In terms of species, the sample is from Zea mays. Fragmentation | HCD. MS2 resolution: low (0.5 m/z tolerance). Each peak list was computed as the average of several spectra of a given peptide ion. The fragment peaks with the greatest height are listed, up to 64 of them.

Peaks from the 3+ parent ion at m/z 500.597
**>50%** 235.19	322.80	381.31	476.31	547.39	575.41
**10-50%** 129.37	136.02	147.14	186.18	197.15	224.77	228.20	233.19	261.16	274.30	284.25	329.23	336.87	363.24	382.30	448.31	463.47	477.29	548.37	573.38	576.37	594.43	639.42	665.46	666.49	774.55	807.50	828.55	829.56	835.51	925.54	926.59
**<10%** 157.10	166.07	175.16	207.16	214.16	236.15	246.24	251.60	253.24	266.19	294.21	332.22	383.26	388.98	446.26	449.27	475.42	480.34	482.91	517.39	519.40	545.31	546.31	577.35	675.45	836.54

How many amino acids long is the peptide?
Length: 13 residues.

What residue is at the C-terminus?
K = lysine.

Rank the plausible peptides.
  GRDFVPYANVPHK (very high)

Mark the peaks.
{"575.41": "b(5)", "381.31": "y(3)", "547.39": "a(5)", "476.31": "b(4)", "665.46": "y(6)", "329.23": "b(3)", "576.37": "b(5) 13C", "448.31": "a(4)", "828.55": "y(7)", "336.87": "b(6)++", "477.29": "b(4) 13C", "594.43": "y(5)", "284.25": "y(2)", "363.24": "y(3)-H2O", "382.30": "y(3) 13C", "925.54": "y(8)", "666.49": "y(6) 13C", "463.47": "y(8)++", "835.51": "b(7)", "136.02": "imm Y", "147.14": "y(1)", "829.56": "y(7) 13C", "186.18": "a(2)", "197.15": "b(2)-NH3", "926.59": "y(8) 13C", "214.16": "b(2)", "480.34": "y(4)", "266.19": "y(2)-H2O", "836.54": "b(7) 13C"}

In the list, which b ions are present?
b2, b3, b4, b5, b6 and b7.

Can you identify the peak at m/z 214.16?
For m/z 214.16, the assignment is b(2): the first 2 residues (GR), charge 1+.

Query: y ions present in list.
y1, y2, y3, y4, y5, y6, y7 and y8.